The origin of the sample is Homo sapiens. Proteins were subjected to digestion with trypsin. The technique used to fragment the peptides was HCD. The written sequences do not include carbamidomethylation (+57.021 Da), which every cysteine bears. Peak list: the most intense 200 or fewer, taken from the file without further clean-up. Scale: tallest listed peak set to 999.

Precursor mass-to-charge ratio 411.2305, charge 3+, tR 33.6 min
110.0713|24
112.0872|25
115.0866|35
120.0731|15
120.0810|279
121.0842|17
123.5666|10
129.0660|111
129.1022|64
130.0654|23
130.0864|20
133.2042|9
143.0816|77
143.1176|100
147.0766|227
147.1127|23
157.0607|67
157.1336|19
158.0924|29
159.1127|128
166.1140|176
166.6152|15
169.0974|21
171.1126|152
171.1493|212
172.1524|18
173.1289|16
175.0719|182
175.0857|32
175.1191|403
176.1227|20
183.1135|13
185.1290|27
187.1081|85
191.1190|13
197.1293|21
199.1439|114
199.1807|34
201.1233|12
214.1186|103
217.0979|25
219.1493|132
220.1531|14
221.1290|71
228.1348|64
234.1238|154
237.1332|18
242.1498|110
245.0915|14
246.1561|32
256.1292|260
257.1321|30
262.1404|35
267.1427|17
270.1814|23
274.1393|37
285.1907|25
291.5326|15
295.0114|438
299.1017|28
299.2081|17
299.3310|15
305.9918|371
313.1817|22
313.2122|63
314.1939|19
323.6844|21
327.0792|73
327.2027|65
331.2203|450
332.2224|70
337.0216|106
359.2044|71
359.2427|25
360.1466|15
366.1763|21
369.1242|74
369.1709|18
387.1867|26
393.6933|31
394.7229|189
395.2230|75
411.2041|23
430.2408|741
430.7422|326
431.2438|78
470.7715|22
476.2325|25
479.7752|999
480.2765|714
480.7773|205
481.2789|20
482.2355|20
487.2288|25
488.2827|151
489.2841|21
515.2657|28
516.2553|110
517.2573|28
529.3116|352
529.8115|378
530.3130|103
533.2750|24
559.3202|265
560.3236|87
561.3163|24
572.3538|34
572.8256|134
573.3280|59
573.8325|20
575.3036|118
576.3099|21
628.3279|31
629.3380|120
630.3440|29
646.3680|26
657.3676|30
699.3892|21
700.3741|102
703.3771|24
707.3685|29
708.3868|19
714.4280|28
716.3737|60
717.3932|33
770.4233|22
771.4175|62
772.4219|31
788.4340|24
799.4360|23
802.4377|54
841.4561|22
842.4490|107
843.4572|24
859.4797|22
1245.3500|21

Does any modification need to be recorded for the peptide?
No, none to report.

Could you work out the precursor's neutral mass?
The value is 1230.670 Da, the product of (m/z − 1.00728) and 3.

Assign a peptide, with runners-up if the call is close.
SSVVAAALSDRR (confidence 0.99)

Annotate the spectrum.
175.1191: y1
331.2203: y2
166.1140: y2^2
533.2750: y4
267.1427: y4^2
646.3680: y5
323.6844: y5^2
717.3932: y6
359.2044: y6^2
788.4340: y7
394.7229: y7^2
859.4797: y8
430.2408: y8^2
479.7752: y9^2
529.3116: y10^2
572.8256: y11^2
175.0719: b2
274.1393: b3
158.0924: y1-NH3
313.2122: y2-H2O
314.1939: y2-NH3
515.2657: y4-H2O
516.2553: y4-NH3
629.3380: y5-NH3
699.3892: y6-H2O
700.3741: y6-NH3
770.4233: y7-H2O
771.4175: y7-NH3
841.4561: y8-H2O
842.4490: y8-NH3
470.7715: y9-H2O^2
157.0607: b2-H2O
256.1292: b3-H2O
147.0766: a2
115.0866: int AA-CO
143.0816: int AA
143.1176: int VA-CO
157.1336: int AL-CO
159.1127: int SV-CO
169.0974: int SV-H2O
171.1126: int VA
171.1493: int VV-CO
173.1289: int LS-CO
183.1135: int LS-H2O
185.1290: int AL
187.1081: int SV
199.1439: int VV
201.1233: int LS
214.1186: int AAA
242.1498: int VAA
270.1814: int VVA
327.2027: int AAAL
387.1867: int ALSD
112.0872: immonium R-NH3
166.6152: y2^2 isotope
172.1524: int VV-CO isotope
176.1227: y1 isotope
257.1321: b3-H2O isotope
332.2224: y2 isotope
395.2230: y7^2 isotope
430.7422: y8^2 isotope
431.2438: y8^2 2nd isotope
480.2765: y9^2 isotope
480.7773: y9^2 2nd isotope
481.2789: y9^2 3rd isotope
517.2573: y4-NH3 isotope
529.8115: y10^2 isotope
530.3130: y10^2 2nd isotope
573.3280: y11^2 isotope
573.8325: y11^2 2nd isotope
630.3440: y5-NH3 isotope
772.4219: y7-NH3 isotope
843.4572: y8-NH3 isotope

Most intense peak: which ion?
The ion at m/z 479.7752 is y9^2, corresponding to the last 9 residues (VAAALSDRR), charge 2+.

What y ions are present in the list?
y1, y2, y4, y5, y6, y7, y8, y9, y10 and y11.